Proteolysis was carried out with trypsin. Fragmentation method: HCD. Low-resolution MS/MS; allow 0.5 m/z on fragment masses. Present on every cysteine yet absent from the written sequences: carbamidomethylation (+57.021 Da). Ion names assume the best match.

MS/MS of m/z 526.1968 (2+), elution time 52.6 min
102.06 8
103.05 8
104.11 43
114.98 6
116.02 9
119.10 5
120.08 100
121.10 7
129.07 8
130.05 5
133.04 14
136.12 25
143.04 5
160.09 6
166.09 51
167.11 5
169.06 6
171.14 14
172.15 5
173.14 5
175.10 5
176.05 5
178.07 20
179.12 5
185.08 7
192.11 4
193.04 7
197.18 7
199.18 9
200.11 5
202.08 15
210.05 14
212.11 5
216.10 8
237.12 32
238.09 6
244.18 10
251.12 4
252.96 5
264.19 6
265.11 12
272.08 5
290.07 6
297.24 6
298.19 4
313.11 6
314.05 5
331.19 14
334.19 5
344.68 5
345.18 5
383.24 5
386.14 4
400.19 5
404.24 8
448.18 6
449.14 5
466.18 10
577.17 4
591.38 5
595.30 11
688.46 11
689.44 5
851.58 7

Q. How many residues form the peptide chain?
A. Peptide length = 8 residues.

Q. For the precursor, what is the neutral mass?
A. Mass (neutral) 1050.379 Da, computed as (m/z − 1.00728) × 2.

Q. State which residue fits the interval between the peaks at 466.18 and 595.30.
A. The gap equals 129.12 and corresponds to glutamate (E), which has a residue mass of 129.04.

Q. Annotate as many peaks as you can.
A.
166.09  y1 +F
297.24  y2 +M
265.11  b2 +TY
466.18  b4 +SN
595.30  b5 +E
334.19  b3-18
448.18  b4-18
577.17  b5-18
237.12  a2
104.11  imm M
120.08  imm F
136.12  imm Y

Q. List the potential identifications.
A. TYSNECMF [99%]